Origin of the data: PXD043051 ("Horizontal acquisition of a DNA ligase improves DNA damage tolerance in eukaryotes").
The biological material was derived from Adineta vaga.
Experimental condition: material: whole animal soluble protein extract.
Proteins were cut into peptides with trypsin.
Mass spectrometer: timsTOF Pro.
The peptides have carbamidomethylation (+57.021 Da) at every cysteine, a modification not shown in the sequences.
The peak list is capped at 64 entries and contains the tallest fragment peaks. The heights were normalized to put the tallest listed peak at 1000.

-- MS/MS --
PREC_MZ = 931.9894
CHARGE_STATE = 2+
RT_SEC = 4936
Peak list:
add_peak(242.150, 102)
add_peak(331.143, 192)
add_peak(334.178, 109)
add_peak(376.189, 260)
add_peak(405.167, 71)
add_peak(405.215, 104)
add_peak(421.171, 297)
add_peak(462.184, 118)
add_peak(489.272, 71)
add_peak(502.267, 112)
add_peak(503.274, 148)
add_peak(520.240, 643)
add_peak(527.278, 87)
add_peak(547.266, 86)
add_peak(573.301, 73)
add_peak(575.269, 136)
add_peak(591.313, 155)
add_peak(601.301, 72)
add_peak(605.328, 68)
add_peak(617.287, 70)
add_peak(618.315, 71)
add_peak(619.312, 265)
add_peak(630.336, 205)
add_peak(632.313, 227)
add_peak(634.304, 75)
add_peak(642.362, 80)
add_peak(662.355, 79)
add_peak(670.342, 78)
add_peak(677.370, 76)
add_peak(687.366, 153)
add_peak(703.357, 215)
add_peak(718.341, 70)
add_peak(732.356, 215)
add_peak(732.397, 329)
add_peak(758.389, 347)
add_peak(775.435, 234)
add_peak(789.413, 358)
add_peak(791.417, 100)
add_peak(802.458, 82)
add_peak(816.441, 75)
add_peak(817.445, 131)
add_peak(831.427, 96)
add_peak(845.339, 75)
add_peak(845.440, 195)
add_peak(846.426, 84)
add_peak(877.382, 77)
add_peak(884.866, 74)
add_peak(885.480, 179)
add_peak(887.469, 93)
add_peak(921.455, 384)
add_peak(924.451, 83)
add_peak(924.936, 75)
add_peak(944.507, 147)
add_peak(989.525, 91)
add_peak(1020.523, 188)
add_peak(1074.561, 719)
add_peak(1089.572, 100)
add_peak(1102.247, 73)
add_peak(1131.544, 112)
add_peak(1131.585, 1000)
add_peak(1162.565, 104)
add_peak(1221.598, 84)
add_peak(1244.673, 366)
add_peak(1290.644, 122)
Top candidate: VYAADVLGPMAVITTADR [0.90]
Chemical formula: C82H135N21O26S; Intensity explained: 42%; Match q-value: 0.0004; Precursor neutral mass: 1861.964 Da
Assignments: 1131.59 y11, 1074.56 y10, 520.24 b5, 1244.67 y12, 789.41 b8, 732.40 b7, 421.17 int. YAAD, 619.31 b6, 775.44 y7, 591.31 a6, 334.18 b3, 405.22 b4, 601.30 b6-18
Likely interfering peptide: DLFIENLVYQQAQQR (2+, m/z 932.99): 376.19 b3, 489.27 b4, 618.32 b5, 630.34 y5, 732.36 b6, 758.39 y6, 845.44 b7, 921.46 y7, 944.51 b8, 1020.52 y8